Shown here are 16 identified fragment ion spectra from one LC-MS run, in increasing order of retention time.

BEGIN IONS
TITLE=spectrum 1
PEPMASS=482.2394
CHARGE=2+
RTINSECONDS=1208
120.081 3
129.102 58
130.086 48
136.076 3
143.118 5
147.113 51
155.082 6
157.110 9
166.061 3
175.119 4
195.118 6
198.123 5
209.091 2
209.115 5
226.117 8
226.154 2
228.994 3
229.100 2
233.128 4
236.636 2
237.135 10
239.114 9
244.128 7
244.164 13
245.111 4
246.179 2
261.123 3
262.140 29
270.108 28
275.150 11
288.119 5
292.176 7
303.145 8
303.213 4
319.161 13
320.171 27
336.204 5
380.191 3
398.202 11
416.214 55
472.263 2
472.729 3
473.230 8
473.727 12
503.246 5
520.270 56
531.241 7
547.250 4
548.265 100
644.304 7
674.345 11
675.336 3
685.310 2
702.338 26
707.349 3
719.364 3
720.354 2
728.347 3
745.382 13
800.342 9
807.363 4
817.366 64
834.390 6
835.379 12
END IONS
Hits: {"RYPMPGDK": "99%"}
Elemental formula: C42H66N12O12S; Monoisotopic mass: 962.4644 Da; Measured neutral mass: 962.464 Da
Peak identities:
y1-H2O 129.102
y1-NH3 130.086
immonium Y 136.076
y1 147.113
int. PG 155.082
int. PM 229.100
int. YP-CO 233.128
y2-H2O 244.128
y2-NH3 245.111
int. YP 261.123
y2 262.140
int. PGD 270.108
a2 292.176
b2-NH3 303.145
y3 319.161
b2 320.171
y4-H2O 398.202
y4 416.214
p-H2O++ 473.230
p-NH3++ 473.727
a4 520.270
b4-NH3 531.241
y5 547.250
b4 548.265
y6 644.304
a6 674.345
b6-NH3 685.310
b6 702.338
b7-NH3 800.342
y7 807.363
b7 817.366

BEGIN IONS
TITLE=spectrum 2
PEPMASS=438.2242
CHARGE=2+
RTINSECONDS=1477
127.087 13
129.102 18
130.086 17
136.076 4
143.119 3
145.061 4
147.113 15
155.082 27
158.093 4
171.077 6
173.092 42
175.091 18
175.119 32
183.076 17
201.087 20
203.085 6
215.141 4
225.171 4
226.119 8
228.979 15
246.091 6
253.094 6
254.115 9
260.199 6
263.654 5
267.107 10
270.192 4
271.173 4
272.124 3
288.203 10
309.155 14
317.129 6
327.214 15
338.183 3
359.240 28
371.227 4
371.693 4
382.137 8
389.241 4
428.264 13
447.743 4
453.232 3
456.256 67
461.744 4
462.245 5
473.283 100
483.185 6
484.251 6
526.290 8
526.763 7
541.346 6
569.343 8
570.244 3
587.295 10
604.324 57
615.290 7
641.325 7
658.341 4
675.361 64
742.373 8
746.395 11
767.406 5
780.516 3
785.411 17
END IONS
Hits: {"EAAMNALR": "99%"}
Elemental formula: C35H62N12O12S; Monoisotopic mass: 874.4331 Da; Measured neutral mass: 874.434 Da
Peak identities:
y1-NH3 158.093
a2 173.092
int. AM-CO 175.091
y1 175.119
b2-H2O 183.076
b2 201.087
int. AM 203.085
int. MN 246.091
b3-H2O 254.115
y2-NH3 271.173
b3 272.124
y2 288.203
int. AMN 317.129
y6++ 338.183
y3 359.240
y4-NH3 456.256
y4 473.283
y5-NH3 587.295
y5 604.324
y6 675.361
y7 746.395
Looks chimeric with: RLGELTDHELK/3 at m/z 437.57, with y1 147.113, y2 260.199, b2 270.192, b3 327.214, y3 389.241, b5 569.343, y5 641.325, y6 742.373, b7 785.411

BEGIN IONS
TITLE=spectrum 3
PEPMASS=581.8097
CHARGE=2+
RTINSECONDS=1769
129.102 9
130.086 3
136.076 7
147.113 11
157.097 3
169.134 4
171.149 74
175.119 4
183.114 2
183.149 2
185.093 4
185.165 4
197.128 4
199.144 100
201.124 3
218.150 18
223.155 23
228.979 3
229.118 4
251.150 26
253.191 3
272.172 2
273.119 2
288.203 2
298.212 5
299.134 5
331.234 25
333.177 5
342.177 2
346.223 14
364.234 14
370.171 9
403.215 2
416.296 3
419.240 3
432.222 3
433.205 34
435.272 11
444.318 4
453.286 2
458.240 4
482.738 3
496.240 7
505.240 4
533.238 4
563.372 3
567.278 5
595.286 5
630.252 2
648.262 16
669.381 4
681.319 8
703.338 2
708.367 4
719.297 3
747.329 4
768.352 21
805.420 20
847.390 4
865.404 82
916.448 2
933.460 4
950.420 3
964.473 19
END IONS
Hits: {"VVVPSNAYDAK": "99%"}
Elemental formula: C52H83N13O17; Monoisotopic mass: 1161.6030 Da; Measured neutral mass: 1161.605 Da
Peak identities:
y1-H2O 129.102
y1-NH3 130.086
immonium Y 136.076
y1 147.113
int. PS-CO 157.097
int. VP-CO 169.134
a2 171.149
int. PS 185.093
int. VP 197.128
b2 199.144
y2-NH3 201.124
y2 218.150
int. SNA 273.119
b3 298.212
int. PSN 299.134
y3 333.177
int. PSNA 370.171
y8++ 433.205
y9++ 482.738
y4 496.240
int. PSNAY 533.238
y5 567.278
int. PSNAYD 648.262
y6 681.319
y7 768.352
y8-H2O 847.390
y8 865.404
y9 964.473

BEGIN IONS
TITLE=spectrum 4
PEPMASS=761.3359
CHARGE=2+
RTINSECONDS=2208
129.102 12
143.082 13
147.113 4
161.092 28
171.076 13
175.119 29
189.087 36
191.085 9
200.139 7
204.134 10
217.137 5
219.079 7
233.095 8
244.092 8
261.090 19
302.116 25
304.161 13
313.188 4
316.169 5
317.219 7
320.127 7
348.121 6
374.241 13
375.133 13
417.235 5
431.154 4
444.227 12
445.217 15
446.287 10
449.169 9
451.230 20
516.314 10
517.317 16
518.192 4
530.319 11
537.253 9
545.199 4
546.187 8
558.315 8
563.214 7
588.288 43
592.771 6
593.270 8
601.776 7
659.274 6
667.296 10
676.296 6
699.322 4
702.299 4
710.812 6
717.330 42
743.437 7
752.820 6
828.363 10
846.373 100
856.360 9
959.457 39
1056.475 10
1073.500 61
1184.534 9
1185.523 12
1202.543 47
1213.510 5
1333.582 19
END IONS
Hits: {"TSMENIEEHFER": "99%"}
Elemental formula: C63H96N18O24S; Monoisotopic mass: 1520.6566 Da; Measured neutral mass: 1520.657 Da
Peak identities:
a2 161.092
b2-H2O 171.076
y1 175.119
b2 189.087
int. SM-CO 191.085
int. SM 219.079
int. ME-CO 233.095
int. EN 244.092
int. ME 261.090
b3-H2O 302.116
y2 304.161
b3 320.127
int. SME 348.121
int. MEN 375.133
b4 449.169
y3 451.230
y8++ 537.253
b5-H2O 545.199
b5-NH3 546.187
b5 563.214
y4 588.288
y9-H2O++ 592.771
y9-H2O++ isotope 593.270
y9++ 601.776
b6-NH3 659.274
y10++ 667.296
b6 676.296
y5-H2O 699.322
y11-NH3++ 702.299
y11++ 710.812
y5 717.330
p-NH3++ 752.820
y6-H2O 828.363
y6 846.373
y7 959.457
y8-NH3 1056.475
y8 1073.500
y9-H2O 1184.534
y9-NH3 1185.523
y9 1202.543
y10 1333.582

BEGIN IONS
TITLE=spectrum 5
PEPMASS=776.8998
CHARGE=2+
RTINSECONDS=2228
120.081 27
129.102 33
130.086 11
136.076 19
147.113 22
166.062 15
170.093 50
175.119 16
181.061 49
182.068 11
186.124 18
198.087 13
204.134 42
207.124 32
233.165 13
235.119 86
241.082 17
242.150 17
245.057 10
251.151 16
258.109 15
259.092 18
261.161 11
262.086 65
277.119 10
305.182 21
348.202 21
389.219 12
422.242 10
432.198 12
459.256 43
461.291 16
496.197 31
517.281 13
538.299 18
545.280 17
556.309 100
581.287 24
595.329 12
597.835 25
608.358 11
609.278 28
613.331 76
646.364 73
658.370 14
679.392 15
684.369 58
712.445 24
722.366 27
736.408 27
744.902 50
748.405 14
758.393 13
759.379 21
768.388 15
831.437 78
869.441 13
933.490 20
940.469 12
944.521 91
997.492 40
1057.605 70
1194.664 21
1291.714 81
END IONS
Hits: {"NM(+15.99)PHLLFAGPPGTGK": "99%"}
Elemental formula: C70H109N19O19S; Monoisotopic mass: 1551.7868 Da; Measured neutral mass: 1551.785 Da
Peak identities:
immonium F 120.081
y1-H2O 129.102
y1-NH3 130.086
y1 147.113
y2-H2O 186.124
b2-CH4SO 198.087
y2 204.134
int. PH-CO 207.124
int. LF-CO 233.165
int. PH 235.119
b2-NH3 245.057
int. HL 251.151
int. LF 261.161
b2 262.086
y3 305.182
int. PHL 348.202
int. LFAG 389.219
b4-CH4SO 432.198
y5 459.256
b4 496.197
y6-H2O 538.299
b5-CH4SO 545.280
y6 556.309
a5 581.287
y12++ 597.835
int. PHLLF 608.358
b5 609.278
y7 613.331
y13++ 646.364
b6-CH4SO 658.370
int. PHLLFA 679.392
y8 684.369
b6 722.366
p-CH4SO++ 744.902
p-NH3++ 768.388
y9 831.437
b7 869.441
b9-CH4SO 933.490
b8 940.469
y10 944.521
b9 997.492
y11 1057.605
y12 1194.664
y13 1291.714

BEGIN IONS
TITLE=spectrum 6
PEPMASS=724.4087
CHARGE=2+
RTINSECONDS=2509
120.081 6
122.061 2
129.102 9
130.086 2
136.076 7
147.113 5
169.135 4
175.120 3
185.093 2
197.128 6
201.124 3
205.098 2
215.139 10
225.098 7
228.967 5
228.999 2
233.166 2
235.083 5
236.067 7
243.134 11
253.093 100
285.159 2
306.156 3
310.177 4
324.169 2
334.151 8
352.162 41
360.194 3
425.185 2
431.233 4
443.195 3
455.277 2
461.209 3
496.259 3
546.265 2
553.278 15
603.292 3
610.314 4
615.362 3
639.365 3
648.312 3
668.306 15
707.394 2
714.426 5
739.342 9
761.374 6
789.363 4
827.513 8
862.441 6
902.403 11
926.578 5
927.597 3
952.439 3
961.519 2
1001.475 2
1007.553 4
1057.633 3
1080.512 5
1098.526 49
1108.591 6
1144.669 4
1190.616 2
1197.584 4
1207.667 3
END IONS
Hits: {"FGVSMVIVSQRPK": "90%"}
Elemental formula: C65H110N18O17S; Monoisotopic mass: 1446.8017 Da; Measured neutral mass: 1446.803 Da
Peak identities:
immonium F 120.081
y1-H2O 129.102
y1-NH3 130.086
y1 147.113
b2 205.098
y8-NH3++ 455.277
b6-H2O 603.292
y5 615.362
y6 714.426
y7 827.513
y8 926.578
y9 1057.633
y10 1144.669

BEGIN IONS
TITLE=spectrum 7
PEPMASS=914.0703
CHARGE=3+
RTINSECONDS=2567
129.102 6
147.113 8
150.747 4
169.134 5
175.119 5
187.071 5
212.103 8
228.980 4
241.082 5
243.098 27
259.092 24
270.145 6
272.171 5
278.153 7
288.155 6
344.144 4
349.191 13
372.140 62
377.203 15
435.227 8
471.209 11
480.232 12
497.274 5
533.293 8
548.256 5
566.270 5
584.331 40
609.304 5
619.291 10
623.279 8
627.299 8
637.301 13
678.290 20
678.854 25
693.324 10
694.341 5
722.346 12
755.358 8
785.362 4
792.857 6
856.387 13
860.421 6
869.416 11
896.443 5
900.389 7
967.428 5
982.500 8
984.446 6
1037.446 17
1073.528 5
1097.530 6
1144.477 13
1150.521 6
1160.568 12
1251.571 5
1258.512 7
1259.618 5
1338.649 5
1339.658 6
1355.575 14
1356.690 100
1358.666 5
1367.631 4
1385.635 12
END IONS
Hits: {"GEVEAHVFIDSSNPNC(+57.02)QYC(+57.02)GVTEK": "99%"}
Elemental formula: C115H174N32O42S2; Monoisotopic mass: 2739.1905 Da; Measured neutral mass: 2739.189 Da
Peak identities:
y1-H2O 129.102
y1 147.113
b2 187.071
y3 377.203
y5 533.293
b6 623.279
b12-H2O++ 627.299
y11++ 678.290
y6 693.324
b7 722.346
y7 856.387
b8 869.416
y8-NH3 967.428
b9 982.500
y8 984.446
b10 1097.530
y9 1144.477
y10 1258.512
y11 1355.575
b13-H2O 1367.631
b13 1385.635

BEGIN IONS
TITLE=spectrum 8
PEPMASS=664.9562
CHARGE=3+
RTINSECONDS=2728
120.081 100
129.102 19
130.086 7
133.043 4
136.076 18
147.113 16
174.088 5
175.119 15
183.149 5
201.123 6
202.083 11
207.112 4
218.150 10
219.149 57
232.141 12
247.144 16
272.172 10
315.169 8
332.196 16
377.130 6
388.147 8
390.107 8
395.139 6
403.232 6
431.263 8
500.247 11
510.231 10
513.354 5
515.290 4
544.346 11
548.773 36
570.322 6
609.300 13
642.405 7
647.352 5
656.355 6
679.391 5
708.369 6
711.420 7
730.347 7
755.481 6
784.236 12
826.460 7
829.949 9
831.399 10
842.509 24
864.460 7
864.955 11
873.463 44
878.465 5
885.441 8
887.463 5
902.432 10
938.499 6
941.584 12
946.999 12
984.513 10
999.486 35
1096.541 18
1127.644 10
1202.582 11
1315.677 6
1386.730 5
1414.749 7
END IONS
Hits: {"C(+57.02)SFC(+57.02)GGDIPPATGMMHVR": "90%"}
Elemental formula: C82H129N25O25S4; Monoisotopic mass: 1991.8474 Da; Measured neutral mass: 1991.847 Da
Peak identities:
immonium F 120.081
a1 133.043
y1 175.119
b3-H2O 377.130
int. C(+57.02)GGD 390.107
b3 395.139
y9++ 500.247
y10++ 548.773
y6 730.347
b7 784.236
y7 831.399
y8 902.432
y9 999.486
y10 1096.541

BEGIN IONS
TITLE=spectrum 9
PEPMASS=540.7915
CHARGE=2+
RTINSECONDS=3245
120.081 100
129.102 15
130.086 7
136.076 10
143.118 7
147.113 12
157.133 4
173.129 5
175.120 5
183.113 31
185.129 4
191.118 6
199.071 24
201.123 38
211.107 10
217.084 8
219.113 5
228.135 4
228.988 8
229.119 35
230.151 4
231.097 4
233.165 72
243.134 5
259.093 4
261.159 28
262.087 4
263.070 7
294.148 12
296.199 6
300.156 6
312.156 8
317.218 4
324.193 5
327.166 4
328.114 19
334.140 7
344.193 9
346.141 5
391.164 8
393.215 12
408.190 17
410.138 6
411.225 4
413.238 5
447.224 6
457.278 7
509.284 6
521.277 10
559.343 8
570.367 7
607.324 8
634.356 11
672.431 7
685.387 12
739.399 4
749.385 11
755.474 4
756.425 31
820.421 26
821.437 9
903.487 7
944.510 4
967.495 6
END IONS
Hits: {"LFADILNM(+15.99)K": "99%"}
Elemental formula: C49H81N11O14S; Monoisotopic mass: 1079.5685 Da; Measured neutral mass: 1079.568 Da
Peak identities:
immonium F 120.081
y1-H2O 129.102
y1-NH3 130.086
y1 147.113
int. FA-CO 191.118
int. DI-CO 201.123
int. FA 219.113
int. LN 228.135
int. DI 229.119
y2-CH4SO 230.151
a2 233.165
b2 261.159
int. NM(+15.99) 262.087
y2 294.148
int. ADI 300.156
int. FAD 334.140
y3-CH4SO 344.193
y3-NH3 391.164
y3 408.190
int. ADIL 413.238
b4 447.224
y4-CH4SO 457.278
y4 521.277
y5 634.356
y6-CH4SO 685.387
y6 749.385
y7-CH4SO 756.425
y7 820.421
y8-CH4SO 903.487
y8 967.495

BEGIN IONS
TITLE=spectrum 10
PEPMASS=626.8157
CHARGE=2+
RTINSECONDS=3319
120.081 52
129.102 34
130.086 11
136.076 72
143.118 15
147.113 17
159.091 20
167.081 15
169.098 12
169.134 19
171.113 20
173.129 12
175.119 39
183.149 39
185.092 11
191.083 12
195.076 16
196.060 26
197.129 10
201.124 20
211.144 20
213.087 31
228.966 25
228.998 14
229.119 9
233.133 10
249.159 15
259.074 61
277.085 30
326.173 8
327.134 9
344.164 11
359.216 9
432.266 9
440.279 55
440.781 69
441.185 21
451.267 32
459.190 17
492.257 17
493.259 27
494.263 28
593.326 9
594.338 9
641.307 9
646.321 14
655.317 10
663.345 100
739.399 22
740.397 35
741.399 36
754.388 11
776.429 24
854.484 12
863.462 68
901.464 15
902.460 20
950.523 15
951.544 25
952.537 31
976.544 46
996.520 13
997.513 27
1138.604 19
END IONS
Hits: {"EM(+15.99)ISLPDYIR": "99%"}
Elemental formula: C55H89N13O18S; Monoisotopic mass: 1251.6169 Da; Measured neutral mass: 1251.617 Da
Peak identities:
immonium Y 136.076
y1 175.119
b2-CH4SO 213.087
b2-H2O 259.074
b2 277.085
b3-CH4SO 326.173
y3 451.267
b4-H2O 459.190
y5-NH3 646.321
y5 663.345
y6 776.429
y7 863.462
y8 976.544

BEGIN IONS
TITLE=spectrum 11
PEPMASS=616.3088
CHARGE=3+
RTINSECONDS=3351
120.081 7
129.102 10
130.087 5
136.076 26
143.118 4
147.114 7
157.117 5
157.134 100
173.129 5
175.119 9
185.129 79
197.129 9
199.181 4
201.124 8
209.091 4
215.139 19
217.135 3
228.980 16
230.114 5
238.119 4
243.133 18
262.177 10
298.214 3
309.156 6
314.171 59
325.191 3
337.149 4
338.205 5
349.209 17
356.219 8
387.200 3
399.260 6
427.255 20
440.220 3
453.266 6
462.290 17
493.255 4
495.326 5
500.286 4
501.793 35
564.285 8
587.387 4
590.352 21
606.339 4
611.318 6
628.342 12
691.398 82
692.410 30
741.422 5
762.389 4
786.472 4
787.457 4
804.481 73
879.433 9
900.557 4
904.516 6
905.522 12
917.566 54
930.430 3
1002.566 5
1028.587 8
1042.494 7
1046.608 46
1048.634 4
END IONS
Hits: {"GLGHQIASDYLQIM(+15.99)ER": "90%"}
Elemental formula: C79H127N23O26S; Monoisotopic mass: 1845.9043 Da; Measured neutral mass: 1845.905 Da
Peak identities:
immonium Y 136.076
a2 143.118
y1 175.119
y3-CH4SO 387.200
b9++ 440.220
b5 493.255
y4-CH4SO 500.286
y4 564.285
b6 606.339
y5-CH4SO 628.342
y6-CH4SO 741.422
b9 879.433
b10 1042.494

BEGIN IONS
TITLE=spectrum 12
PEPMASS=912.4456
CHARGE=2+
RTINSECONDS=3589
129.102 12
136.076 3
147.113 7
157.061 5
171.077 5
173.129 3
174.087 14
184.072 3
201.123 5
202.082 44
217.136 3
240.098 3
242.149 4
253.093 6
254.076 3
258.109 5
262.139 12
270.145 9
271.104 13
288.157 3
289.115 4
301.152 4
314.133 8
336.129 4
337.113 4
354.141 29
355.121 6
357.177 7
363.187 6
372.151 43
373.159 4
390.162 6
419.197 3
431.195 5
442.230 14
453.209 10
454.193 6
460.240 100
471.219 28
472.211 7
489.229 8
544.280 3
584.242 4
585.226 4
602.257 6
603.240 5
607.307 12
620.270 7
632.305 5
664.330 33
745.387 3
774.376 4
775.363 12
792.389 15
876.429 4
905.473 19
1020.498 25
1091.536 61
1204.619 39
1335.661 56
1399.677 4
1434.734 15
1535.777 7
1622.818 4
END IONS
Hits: {"NSSTVMIADIQGFPTDK": "99%"}
Elemental formula: C78H126N20O28S; Monoisotopic mass: 1822.8771 Da; Measured neutral mass: 1822.877 Da
Peak identities:
y1-H2O 129.102
y1 147.113
int. TV-CO 173.129
a2 174.087
b2-H2O 184.072
int. TV 201.123
b2 202.082
int. IQ 242.149
y2 262.139
int. STV-H2O 270.145
b3-H2O 271.104
int. STV 288.157
b3 289.115
int. PTD 314.133
int. DIQ 357.177
y3 363.187
b4-H2O 372.151
b4 390.162
int. STVM 419.197
int. MIAD 431.195
y4-H2O 442.230
y4 460.240
b5-H2O 471.219
b5 489.229
b6-H2O 602.257
b6-NH3 603.240
y5 607.307
b6 620.270
y6 664.330
y7-H2O 774.376
y7-NH3 775.363
y7 792.389
y8 905.473
y9 1020.498
y10 1091.536
y11 1204.619
y12 1335.661
y13 1434.734
y14 1535.777
y15 1622.818

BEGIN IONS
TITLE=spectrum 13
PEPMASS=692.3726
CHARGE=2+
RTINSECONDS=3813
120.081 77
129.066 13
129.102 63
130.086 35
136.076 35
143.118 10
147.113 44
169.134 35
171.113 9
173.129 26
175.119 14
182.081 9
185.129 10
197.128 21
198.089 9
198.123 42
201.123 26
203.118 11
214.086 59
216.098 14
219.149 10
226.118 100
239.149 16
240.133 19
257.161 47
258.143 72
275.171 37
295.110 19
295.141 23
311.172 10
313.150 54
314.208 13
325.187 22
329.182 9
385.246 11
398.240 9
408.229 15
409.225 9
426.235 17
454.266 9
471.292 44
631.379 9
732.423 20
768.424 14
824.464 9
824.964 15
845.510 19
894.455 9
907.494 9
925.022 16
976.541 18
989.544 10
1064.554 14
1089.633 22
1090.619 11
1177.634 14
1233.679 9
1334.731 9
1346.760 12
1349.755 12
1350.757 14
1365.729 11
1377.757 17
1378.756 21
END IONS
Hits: {"FM(+15.99)LMLTGLQSVK": "99%"}
Elemental formula: C62H106N14O17S2; Monoisotopic mass: 1382.7302 Da; Measured neutral mass: 1382.731 Da
Peak identities:
immonium F 120.081
y1-H2O 129.102
y1-NH3 130.086
y1 147.113
b2 295.110
y6 631.379
y7 732.423
y8 845.510
y9 976.541
y10 1089.633

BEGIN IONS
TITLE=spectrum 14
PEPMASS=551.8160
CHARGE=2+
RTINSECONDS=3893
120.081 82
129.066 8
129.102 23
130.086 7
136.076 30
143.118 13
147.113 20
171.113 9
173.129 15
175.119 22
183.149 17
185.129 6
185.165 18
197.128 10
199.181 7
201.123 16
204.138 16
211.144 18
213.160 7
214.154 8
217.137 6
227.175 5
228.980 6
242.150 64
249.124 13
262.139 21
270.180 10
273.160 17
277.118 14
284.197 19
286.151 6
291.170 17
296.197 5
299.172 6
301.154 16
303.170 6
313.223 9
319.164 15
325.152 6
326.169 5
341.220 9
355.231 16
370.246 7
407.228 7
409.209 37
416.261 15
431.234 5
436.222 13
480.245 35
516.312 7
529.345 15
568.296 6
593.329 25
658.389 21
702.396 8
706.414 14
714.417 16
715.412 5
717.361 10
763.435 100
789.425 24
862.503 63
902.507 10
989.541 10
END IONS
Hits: {"LSLSWLVER": "90%"}
Elemental formula: C51H83N13O14; Monoisotopic mass: 1101.6182 Da; Measured neutral mass: 1101.617 Da
Peak identities:
a2 173.129
y1 175.119
b2 201.123
y2-H2O 286.151
b3-H2O 296.197
y4 516.312
y5 702.396
y6 789.425
y7 902.507
y8 989.541

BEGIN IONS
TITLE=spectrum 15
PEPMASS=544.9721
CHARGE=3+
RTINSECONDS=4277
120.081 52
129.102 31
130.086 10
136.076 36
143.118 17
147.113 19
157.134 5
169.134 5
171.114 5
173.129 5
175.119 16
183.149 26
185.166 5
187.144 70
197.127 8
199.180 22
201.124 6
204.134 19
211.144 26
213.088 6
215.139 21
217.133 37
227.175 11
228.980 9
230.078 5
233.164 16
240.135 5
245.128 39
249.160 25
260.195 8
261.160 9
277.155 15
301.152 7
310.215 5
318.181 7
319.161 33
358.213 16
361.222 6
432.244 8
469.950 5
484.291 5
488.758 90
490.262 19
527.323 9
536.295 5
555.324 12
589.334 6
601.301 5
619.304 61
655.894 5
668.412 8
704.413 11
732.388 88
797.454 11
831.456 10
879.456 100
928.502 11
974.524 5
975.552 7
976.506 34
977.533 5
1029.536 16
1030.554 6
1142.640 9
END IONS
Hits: {"TLYLLTMEIASHLK": "99%"}
Elemental formula: C75H125N17O21S; Monoisotopic mass: 1631.8957 Da; Measured neutral mass: 1631.894 Da
Peak identities:
y1-H2O 129.102
y1-NH3 130.086
immonium Y 136.076
y1 147.113
a2 187.144
b2-H2O 197.127
b2 215.139
y2 260.195
y4 484.291
y5 555.324
y6 668.412
y7 797.454
y8 928.502
y9 1029.536
y10 1142.640

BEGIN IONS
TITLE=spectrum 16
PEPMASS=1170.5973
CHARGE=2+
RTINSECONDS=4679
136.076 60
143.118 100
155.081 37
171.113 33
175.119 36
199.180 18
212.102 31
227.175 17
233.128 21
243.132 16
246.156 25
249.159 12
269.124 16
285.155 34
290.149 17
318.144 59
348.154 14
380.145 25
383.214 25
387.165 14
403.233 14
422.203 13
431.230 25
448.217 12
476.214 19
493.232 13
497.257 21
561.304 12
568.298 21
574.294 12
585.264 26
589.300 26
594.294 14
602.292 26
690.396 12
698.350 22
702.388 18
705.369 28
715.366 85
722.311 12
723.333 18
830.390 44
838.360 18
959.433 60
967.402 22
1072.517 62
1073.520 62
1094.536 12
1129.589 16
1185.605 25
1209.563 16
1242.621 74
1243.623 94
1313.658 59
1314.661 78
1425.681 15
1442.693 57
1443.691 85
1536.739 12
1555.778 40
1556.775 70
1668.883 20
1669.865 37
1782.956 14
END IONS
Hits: {"TYDLVVLDLVDNFQPNYVGR": "90%"}
Elemental formula: C107H162N26O33; Monoisotopic mass: 2339.1798 Da; Measured neutral mass: 2339.180 Da
Peak identities:
immonium Y 136.076
y1 175.119
b3 380.145
b4 493.232
y6 705.369
y9 1094.536
y10 1209.563
y13 1536.739

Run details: Recorded for this sample: organism: Metallosphaera javensis; material: whole cells; treatment: none (host monoculture). Proteolytic enzyme: trypsin. The instrument in this experiment was Orbitrap Exploris 480; ions were fragmented by HCD.